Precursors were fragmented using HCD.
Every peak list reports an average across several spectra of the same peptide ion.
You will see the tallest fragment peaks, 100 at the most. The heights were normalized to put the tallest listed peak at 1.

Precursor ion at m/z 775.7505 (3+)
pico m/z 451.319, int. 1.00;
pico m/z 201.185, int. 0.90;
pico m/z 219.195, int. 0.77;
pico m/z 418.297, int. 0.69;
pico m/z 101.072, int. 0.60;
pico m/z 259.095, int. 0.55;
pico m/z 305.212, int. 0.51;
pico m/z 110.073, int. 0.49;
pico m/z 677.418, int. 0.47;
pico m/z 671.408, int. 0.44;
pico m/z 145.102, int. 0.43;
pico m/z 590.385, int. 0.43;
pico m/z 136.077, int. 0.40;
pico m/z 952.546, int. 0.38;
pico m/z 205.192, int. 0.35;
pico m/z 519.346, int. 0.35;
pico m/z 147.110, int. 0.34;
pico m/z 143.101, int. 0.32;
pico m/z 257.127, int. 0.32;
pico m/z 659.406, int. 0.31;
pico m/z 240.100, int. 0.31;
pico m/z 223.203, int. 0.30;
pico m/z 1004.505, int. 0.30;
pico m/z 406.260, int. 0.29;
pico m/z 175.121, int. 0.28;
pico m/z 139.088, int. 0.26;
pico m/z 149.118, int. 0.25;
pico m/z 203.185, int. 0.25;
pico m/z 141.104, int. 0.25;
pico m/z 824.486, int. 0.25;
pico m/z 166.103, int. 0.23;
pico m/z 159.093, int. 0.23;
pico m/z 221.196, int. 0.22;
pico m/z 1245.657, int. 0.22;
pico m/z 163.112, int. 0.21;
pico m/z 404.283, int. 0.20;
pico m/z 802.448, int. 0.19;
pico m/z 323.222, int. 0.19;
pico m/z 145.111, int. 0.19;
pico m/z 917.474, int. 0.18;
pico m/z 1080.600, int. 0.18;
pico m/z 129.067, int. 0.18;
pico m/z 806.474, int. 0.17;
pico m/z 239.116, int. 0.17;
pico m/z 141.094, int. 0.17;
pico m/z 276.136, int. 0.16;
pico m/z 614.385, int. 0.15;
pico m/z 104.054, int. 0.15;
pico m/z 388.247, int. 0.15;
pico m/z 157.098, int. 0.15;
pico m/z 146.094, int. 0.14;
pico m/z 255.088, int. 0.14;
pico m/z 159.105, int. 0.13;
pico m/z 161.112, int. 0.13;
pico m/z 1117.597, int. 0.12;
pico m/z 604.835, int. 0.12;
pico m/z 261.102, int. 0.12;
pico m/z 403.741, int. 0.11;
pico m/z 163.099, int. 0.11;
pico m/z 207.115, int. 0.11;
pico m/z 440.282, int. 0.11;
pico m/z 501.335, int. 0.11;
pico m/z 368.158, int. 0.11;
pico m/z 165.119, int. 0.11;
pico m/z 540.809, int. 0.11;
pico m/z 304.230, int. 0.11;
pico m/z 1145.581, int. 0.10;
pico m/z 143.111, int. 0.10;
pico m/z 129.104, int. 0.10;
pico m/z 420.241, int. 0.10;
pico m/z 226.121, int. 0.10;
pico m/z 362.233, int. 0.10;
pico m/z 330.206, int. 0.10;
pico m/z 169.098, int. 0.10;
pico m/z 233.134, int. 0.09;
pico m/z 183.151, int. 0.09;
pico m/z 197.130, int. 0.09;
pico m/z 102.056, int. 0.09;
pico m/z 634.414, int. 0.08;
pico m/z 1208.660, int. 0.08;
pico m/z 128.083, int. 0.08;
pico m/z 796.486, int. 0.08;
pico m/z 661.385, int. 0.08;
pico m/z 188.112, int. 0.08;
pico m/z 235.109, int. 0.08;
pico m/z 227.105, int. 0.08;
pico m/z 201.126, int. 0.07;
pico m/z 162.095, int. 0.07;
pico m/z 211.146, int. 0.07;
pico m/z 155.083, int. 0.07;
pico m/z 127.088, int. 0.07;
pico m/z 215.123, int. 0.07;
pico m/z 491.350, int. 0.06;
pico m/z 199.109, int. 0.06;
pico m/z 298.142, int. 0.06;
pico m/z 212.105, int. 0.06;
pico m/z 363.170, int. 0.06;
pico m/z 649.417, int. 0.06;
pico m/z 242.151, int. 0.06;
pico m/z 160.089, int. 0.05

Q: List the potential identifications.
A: [iTRAQ8plex]-TIASFQQQLSDMGYK[iTRAQ8plex] [near certain, 99%]

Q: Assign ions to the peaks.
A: 101.07 [immonium Q], 104.05 [immonium M], 136.08 [immonium Y], 305.21 [cleaved tag], 363.17 [int SFQ], 406.26 [b1], 451.32 [y1], 491.35 [a2], 501.34 [b2-H2O], 519.35 [b2], 590.39 [b3], 614.39 [y2], 649.42 [a4], 659.41 [b4-H2O], 671.41 [y3], 677.42 [b4], 796.49 [a5], 802.45 [y4], 806.47 [b5-H2O], 824.49 [b5], 917.47 [y5], 952.55 [b6], 1004.51 [y6], 1080.60 [b7], 1117.60 [y7], 1208.66 [b8], 1245.66 [y8]